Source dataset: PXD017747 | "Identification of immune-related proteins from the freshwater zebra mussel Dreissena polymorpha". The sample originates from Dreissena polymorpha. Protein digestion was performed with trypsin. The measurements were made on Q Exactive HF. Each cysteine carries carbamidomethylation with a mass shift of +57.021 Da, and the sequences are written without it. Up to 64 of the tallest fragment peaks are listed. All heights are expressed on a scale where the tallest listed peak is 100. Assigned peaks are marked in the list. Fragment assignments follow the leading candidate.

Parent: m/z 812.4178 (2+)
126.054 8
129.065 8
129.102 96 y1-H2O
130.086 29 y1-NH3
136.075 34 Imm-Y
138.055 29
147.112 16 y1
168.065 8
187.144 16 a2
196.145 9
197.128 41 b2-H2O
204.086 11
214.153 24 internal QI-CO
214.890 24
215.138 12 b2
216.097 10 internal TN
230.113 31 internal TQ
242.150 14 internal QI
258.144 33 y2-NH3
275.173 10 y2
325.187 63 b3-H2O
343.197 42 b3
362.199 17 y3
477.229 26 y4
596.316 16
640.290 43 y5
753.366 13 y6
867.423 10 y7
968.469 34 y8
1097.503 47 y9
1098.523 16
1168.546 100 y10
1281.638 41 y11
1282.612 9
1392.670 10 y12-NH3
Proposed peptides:
#1 LTQIAETNIYDSQK - 99%
Modified residues: none | Elemental formula: C70H114N18O26 | Precursor error: +3.6 ppm | Explained intensity: 85% | Cleavages seen: 12 of 13 | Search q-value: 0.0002 | Precursor neutral mass: 1622.821 Da